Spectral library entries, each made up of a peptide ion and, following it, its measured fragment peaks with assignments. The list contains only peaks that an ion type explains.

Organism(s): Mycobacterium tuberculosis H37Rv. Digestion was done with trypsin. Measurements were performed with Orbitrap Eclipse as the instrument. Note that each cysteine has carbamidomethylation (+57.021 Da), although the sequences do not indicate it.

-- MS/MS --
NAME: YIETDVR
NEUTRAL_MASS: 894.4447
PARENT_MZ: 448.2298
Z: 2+
mass/charge;Rel. Int.;ion
136.076;999;imm Y
158.092;56;y1-NH3
175.119;312;y1
249.160;449;a2
257.159;40;y2-NH3
274.188;573;y2
310.153;42;y5++
490.264;80;y4
601.297;55;y5-H2O
619.307;470;y5
732.390;144;y6
P(correct): 99%

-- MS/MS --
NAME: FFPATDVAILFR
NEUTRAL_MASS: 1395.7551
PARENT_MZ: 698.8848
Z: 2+
mass/charge;Rel. Int.;ion
120.080;609;imm F
141.102;308;internal-PA-CO
169.096;265;internal-PA
175.118;244;y1
227.176;59;internal-IL
267.149;416;a2
270.143;88;internal-PAT
295.143;106;b2
322.188;75;y2
385.172;207;internal-PATD
435.271;81;y3
484.238;86;internal-PATDV
542.811;256;y10-H2O++
548.357;152;y4
551.819;233;y10++
619.393;444;y5
679.303;101;b6
718.462;368;y6
778.384;87;b7
833.489;346;y7
934.537;826;y8
987.555;70;y9-H2O
1005.573;571;y9
1102.627;999;y10
P(correct): 99%

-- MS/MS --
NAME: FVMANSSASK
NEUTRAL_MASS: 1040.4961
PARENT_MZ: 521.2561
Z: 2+
mass/charge;Rel. Int.;ion
120.081;475;imm F
129.102;61;y1-H2O
130.086;40;y1-NH3
147.113;60;y1
175.090;28;internal-MA-CO
203.086;25;internal-MA
219.150;788;a2
234.146;42;y2
247.145;200;b2
305.183;56;y3
378.188;22;b3
392.216;52;y4
479.249;84;y5
593.294;165;y6
646.320;26;y7-H2O
664.330;323;y7
777.365;54;y8-H2O
778.352;44;y8-NH3
795.371;999;y8
894.439;96;y9
P(correct): 99%

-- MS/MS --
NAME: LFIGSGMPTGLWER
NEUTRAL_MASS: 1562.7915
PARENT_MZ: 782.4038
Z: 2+
mass/charge;Rel. Int.;ion
120.081;554;imm F
159.092;207;imm W
175.119;576;y1
233.165;687;a2
261.160;337;b2
858.448;999;y7
989.484;100;y8
1046.505;280;y9
1133.539;197;y10
1190.565;832;y11
1303.654;248;y12
P(correct): 99%

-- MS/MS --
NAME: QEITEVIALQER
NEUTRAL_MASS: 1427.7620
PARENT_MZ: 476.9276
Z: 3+
mass/charge;Rel. Int.;ion
175.119;825;y1
258.109;145;b2
365.217;206;y6++
432.220;349;y3
545.304;459;y4
583.275;180;b5-H2O
601.284;144;b5
616.342;999;y5
729.422;186;y6
P(correct): 99%